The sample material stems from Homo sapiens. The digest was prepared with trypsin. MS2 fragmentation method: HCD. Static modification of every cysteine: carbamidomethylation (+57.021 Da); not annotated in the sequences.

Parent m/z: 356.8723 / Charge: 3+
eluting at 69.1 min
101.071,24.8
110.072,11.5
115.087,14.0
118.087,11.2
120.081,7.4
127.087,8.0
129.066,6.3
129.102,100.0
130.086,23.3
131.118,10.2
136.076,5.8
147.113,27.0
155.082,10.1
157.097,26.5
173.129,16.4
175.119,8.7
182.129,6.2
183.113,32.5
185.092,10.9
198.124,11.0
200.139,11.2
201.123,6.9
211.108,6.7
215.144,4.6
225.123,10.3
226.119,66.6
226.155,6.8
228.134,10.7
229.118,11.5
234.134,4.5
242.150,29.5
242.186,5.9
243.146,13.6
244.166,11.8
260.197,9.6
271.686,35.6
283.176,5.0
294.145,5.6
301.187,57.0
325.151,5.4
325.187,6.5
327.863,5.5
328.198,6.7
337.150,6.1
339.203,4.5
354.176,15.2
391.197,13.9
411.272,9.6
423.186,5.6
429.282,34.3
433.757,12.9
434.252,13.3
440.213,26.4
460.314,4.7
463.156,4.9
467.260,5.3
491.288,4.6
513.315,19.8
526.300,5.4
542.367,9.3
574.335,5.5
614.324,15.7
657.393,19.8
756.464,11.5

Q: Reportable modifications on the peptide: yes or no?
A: None to report.

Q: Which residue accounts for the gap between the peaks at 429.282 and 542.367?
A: It works out to 113.085, which fits leucine or isoleucine (L/I) (residue mass 113.084).

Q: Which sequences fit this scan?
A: SPQVDIKGPK
Estimated confidence: confident, 99%

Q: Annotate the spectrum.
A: y1-H2O = 129.102, y3 = 301.187, y5++ = 271.686, y4 = 429.282, y1 = 147.113, a2 = 157.097, internal-PQVD = 440.213, imm(Q) = 101.071, y1-NH3 = 130.086, y6 = 657.393, y8-NH3++ = 434.252, y8-H2O++ = 433.757, y2 = 244.166, y7 = 756.464, b2 = 185.092, y4-H2O = 411.272, y5 = 542.367, y2-H2O = 226.155, y9+++ M+1 = 328.198, internal-PQV = 325.187, y9+++ = 327.863, y3-H2O = 283.176, y4++ = 215.144, y9++ = 491.288